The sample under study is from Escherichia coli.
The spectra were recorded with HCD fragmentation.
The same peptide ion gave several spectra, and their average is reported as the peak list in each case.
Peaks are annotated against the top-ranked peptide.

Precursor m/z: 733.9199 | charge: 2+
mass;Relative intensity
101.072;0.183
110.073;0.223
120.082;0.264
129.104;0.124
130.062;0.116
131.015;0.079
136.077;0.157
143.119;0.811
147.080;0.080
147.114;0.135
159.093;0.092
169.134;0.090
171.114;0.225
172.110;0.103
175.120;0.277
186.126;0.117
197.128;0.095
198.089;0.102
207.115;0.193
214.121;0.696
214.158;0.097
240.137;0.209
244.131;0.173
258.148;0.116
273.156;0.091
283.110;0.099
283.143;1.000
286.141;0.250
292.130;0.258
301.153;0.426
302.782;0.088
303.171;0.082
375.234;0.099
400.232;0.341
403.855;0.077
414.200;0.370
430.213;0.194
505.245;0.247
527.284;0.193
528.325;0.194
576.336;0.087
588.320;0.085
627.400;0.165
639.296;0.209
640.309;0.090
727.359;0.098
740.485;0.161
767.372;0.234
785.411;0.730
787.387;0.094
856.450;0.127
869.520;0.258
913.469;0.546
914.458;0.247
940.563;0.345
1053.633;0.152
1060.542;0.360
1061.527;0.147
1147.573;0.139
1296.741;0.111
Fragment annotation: 101.072 imm. Q, 143.119 a(1), 171.114 b(1), 175.120 y(1), 258.148 a(2), 286.141 b(2), 303.171 y(2), 400.232 y(3), 414.200 b(3), 527.284 b(4), 528.325 y(4), 627.400 y(5), 727.359 b(6), 740.485 y(6), 869.520 y(7), 940.563 y(8), 1053.633 y(9), 1296.741 y(11)
Top candidate: [Carbamidomethyl]-LDQLAEIVKPQR
Confidence: 0.99
Could also be: none found
Calculated mass: 1465.8253 Da
Share of listed intensity explained: 33%
Protein: Ribosome-binding ATPase YchF (ychF, P0ABU2)
Position in protein: 51-62